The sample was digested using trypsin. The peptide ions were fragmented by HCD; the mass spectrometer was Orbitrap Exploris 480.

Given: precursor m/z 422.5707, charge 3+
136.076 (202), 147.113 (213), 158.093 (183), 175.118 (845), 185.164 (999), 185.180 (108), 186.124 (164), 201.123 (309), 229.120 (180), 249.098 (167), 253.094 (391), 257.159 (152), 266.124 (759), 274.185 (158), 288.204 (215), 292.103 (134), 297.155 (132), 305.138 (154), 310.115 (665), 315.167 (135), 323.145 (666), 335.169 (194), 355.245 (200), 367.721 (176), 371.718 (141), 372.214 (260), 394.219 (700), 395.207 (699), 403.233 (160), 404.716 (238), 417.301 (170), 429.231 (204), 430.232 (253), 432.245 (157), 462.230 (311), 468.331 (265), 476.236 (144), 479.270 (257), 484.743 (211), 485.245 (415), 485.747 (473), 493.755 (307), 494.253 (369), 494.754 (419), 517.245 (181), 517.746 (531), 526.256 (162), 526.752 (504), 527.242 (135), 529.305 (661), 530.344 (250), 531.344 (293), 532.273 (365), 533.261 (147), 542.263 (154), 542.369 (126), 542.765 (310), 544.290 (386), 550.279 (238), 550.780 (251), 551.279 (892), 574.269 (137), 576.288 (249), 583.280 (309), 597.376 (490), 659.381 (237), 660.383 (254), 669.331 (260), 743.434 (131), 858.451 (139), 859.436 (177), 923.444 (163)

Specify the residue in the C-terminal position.
It is arginine (R).

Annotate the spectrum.
y1+ +R	175.12
y2+ +V	274.19
y3+ +E	403.23
y4+ +E	532.27
y5+ +H	669.33
y5++	335.17
b3+ +RVV	355.25
b4+ +L	468.33
b5+ +E	597.38
b6++ +H	367.72
b7++ +E	432.25
y1-NH3+	158.09
y2-NH3+	257.16

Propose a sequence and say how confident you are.
RVVLEHEEVR
P(correct): 99%